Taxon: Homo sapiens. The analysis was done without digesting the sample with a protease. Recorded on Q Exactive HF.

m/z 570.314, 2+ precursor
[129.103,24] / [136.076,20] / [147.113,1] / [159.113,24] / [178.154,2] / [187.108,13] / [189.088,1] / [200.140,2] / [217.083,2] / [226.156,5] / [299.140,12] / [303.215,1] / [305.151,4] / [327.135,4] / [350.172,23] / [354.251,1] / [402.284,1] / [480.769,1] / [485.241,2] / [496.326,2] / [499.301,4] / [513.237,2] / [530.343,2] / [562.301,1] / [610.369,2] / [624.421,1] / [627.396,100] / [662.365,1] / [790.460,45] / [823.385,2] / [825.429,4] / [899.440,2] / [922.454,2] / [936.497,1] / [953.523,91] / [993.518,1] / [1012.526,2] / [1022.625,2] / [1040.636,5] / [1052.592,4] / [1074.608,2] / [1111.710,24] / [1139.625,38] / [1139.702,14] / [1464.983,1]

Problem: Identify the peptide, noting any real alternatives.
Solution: SVYYPQVRK
Assignment confidence: 99%

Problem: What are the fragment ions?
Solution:
129.103,y1-H2O
136.076,immonium Y
147.113,y1
159.113,a2
187.108,b2
299.140,int. YY-CO
303.215,y2
327.135,int. YY
350.172,b3
402.284,y3
485.241,a4
513.237,b4
530.343,y4
610.369,y5-NH3
627.396,y5
790.460,y6
936.497,y7-NH3
953.523,y7
993.518,b8
1052.592,y8
1139.625,prec

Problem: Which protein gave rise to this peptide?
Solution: Protein furry homolog-like (FRYL, O94915), residues 505 to 513.

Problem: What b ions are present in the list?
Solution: b2, b3, b4 and b8.

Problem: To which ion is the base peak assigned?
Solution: It is y5 at m/z 627.396: the last 5 residues (PQVRK), charge 1+.

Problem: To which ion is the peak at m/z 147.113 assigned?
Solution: m/z 147.113: y1, the last residue (K), charge 1+.